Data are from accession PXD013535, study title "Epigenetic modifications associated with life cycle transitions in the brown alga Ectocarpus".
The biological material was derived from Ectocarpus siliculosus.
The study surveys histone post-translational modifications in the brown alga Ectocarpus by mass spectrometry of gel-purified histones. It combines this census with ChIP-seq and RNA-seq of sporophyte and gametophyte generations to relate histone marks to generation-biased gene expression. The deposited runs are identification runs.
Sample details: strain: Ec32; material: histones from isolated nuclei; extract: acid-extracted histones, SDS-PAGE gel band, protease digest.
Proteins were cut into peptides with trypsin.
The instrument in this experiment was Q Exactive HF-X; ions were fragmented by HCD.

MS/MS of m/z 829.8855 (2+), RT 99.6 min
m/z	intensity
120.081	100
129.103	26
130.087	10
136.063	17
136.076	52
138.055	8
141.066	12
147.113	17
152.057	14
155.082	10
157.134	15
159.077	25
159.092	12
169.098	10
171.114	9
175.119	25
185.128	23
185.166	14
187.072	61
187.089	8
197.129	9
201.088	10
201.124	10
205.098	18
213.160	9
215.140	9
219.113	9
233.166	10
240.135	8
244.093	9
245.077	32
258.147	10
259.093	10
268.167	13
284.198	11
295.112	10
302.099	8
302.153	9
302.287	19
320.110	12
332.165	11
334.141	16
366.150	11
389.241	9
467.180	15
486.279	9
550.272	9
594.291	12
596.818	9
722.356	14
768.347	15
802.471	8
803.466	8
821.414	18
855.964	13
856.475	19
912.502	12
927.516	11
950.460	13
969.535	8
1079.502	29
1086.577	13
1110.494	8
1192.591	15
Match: APVYYAGVEELFGED
Confidence: very high
Molecular formula: C77H107N15O26; Calculated monoisotopic mass: 1657.7512 Da; Backbone bonds with an ion: 9 of 14; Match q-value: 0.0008; Protein: ZNF598/HEL2 PAH domain-containing protein (Esi_0638_0005, D7G5E7); Position in protein: 823-837; Termini: one end was not made by the enzyme
Identified fragments:
320.11 → y3
467.18 → y4
169.10 → b2
268.17 → b3
594.29 → b5
722.36 → b7
821.41 → b8
950.46 → b9
1079.50 → b10
1192.59 → b11
245.08 → y2-H2O
302.10 → y3-H2O
334.14 → internal FGE
120.08 → immonium F
136.08 → immonium Y